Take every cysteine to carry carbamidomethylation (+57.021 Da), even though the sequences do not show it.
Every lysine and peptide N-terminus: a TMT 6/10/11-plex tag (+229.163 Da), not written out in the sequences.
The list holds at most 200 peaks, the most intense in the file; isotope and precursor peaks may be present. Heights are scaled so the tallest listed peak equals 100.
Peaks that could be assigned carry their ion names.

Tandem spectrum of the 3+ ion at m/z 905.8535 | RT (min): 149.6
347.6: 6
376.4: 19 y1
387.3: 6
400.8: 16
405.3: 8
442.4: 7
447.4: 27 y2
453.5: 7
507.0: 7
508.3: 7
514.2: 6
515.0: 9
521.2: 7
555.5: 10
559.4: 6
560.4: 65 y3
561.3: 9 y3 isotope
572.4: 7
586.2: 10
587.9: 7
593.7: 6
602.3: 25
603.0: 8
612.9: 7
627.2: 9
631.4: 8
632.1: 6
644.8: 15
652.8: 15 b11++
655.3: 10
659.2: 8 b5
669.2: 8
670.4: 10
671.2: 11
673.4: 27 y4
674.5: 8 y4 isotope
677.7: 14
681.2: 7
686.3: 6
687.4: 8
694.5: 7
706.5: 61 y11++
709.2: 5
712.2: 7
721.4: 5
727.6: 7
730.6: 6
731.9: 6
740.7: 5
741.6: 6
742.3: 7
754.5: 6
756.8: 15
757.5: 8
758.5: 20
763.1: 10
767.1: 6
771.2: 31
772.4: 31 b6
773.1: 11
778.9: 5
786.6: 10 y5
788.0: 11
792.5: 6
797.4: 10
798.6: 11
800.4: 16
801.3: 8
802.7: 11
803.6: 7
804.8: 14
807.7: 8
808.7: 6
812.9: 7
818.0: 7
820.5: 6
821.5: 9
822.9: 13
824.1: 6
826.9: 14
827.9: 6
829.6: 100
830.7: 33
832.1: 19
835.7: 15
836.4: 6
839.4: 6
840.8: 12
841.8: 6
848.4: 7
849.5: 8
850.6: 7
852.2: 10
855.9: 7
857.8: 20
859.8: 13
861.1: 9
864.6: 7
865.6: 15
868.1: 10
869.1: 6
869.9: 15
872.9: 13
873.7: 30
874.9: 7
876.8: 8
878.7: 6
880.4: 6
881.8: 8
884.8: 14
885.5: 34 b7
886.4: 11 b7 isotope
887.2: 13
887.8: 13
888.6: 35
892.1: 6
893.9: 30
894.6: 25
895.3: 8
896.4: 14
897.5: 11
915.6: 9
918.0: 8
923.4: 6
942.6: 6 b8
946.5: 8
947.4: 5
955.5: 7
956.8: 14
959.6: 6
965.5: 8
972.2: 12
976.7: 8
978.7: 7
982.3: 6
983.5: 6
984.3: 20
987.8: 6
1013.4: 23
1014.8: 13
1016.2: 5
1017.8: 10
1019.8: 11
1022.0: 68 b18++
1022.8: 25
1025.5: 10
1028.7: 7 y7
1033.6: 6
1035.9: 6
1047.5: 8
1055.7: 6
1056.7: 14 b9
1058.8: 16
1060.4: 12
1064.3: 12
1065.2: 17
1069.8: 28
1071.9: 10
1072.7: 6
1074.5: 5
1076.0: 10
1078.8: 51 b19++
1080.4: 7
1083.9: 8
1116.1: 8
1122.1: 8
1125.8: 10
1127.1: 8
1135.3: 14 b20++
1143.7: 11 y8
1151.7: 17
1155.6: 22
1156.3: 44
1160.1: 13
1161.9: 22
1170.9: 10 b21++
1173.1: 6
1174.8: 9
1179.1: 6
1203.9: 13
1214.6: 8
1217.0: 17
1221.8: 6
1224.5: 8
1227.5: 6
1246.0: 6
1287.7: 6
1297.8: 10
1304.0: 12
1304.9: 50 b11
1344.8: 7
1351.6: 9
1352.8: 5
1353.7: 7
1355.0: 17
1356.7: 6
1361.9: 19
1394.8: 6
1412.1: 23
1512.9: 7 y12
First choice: AVTASLLGNFTGPNDQNLILAK (prob. 99%)
Modifications: only the fixed ones; Molecular formula: C116[13C]8H205N29[15N]2O36; Monoisotopic mass: 2714.5373 Da; Mass error: +0.5 ppm; Explained intensity: 22%; From protein: DNA damage-binding protein 1 (PAPYR_6140, A0ABQ8UL21); Location: 13-34; Peptide ends: one end was not made by the enzyme; Order not fixed by the main ion series: A1-S5, G12-N14, Q16-N17

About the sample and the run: The origin of the sample is Paratrimastix pyriformis. Conditions of this sample: material: cells; tmt channels: differential centrifugation subcellular fractions (LOPIT). Peptides were generated by digestion with trypsin. The spectra come from Orbitrap Fusion, and fragmentation was by CID. Expect fragment mass errors of up to 0.5 m/z.